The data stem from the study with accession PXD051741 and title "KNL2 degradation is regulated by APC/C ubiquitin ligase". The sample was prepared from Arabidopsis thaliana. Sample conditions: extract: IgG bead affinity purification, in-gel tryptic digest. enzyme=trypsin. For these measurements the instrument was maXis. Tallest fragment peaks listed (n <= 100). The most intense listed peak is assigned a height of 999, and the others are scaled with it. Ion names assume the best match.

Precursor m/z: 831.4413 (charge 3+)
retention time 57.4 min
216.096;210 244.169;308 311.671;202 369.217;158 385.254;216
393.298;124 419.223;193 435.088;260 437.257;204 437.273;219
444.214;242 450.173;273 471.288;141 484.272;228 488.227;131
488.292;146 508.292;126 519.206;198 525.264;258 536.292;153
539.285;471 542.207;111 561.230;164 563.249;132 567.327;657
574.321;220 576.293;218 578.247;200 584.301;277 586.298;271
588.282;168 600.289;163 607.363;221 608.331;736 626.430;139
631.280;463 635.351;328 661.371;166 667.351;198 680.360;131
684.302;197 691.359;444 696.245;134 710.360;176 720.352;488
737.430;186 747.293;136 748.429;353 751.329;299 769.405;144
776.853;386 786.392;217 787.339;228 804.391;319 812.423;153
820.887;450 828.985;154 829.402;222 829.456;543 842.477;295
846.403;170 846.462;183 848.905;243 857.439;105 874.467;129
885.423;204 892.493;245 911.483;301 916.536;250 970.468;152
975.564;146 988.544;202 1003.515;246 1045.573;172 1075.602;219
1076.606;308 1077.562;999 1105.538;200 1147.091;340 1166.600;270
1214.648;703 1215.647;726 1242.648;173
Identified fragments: 244.17 is y(2); 471.29 is y(4); 988.54 is y(8); 1214.65 is y(10); 536.29 is b(5); 635.35 is b(6); 748.43 is b(7); 892.49 is b(9); 874.47 is b(9)-H2O; 1003.52 is b(10)-H2O; 508.29 is a(5); 607.36 is a(6); 1215.65 is y(10) 13C
Rank 1: AFFGLVLGSEGSLPEFEQIQVPK 0.90
PTMs: none
Molecular formula: C117H178N26O34
Intensity explained: 18%
Bonds covered: 8 of 22
Precursor neutral mass: 2491.302 Da
Stretches of unproven order: A1-L5, G8-S9, E10-L13, P14-E15, F16-I19, Q20-V21, P22-K23